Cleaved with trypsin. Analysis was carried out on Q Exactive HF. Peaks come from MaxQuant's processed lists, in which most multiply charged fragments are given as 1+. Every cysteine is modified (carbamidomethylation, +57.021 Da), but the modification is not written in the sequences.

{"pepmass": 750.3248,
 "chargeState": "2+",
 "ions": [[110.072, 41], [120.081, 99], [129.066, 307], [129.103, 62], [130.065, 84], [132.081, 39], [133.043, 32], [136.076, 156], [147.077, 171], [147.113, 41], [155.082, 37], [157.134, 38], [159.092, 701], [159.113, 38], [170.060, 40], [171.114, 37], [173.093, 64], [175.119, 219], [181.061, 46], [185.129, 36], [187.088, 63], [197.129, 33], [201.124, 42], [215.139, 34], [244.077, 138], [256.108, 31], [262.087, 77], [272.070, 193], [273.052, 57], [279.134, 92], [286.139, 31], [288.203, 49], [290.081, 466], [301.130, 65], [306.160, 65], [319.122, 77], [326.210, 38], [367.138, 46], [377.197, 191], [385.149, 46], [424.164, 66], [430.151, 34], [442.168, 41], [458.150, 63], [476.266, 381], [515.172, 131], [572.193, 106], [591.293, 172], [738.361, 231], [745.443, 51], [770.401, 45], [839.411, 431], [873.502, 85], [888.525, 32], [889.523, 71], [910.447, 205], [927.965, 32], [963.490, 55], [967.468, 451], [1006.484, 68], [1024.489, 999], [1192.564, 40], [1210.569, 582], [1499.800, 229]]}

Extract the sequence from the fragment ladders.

Neutral mass 1498.635 Da (precursor m/z 750.3248, 2+).

y ions in order from the C-terminus, measured from water plus a proton (19.018):
y1 175.119: +156.101 = R
y2 306.160: +131.041 = M
y3 377.197: +71.037 = A
y4 476.266: +99.069 = V
y5 591.293: +115.027 = D
y6 738.361: +147.068 = F
y7 839.411: +101.050 = T
y8 910.447: +71.036 = A
y9 967.468: +57.021 = G
y10 1024.489: +57.021 = G
y11 1210.569: +186.080 = W
Spacing between the final y ion and MH+: 289.07 = tentatively C(+57.02) + E, order unknown

What the steps support is <289.07>WGGATFDVAMR; they leave the rest open.

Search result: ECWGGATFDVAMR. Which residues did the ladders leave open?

The gap of 289.07 is EC[+57.0215], calculated 289.073.
Whole peptide: calculated 1498.633 Da, measured 1498.635.

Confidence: firm
What each peak is:
| m/z | ion |
|---|---|
| 1024.489 | y10 |
| 159.092 | Imm-W |
| 1210.569 | y11 |
| 290.081 | b2 |
| 967.468 | y9 |
| 839.411 | y7 |
| 476.266 | y4 |
| 129.066 | int. GA |
| 738.361 | y6 |
| 175.119 | y1 |
| 910.447 | y8 |
| 272.070 | b2-H2O |
| 377.197 | y3 |
| 591.293 | y5 |
| 515.172 | b4-H2O |
| 572.193 | b5-H2O |
| 120.081 | Imm-F |
| 262.087 | a2 |
| 1006.484 | y10-H2O |
| 306.160 | y2 |
| 301.130 | int. WGG |
| 173.093 | int. AT |
| 458.150 | b3-H2O |
| 1192.564 | y11-H2O |
| 155.082 | int. AT-H2O |
| 171.114 | int. VA |
| 133.043 | Imm-C(cam) |
| 286.139 | int. DVA |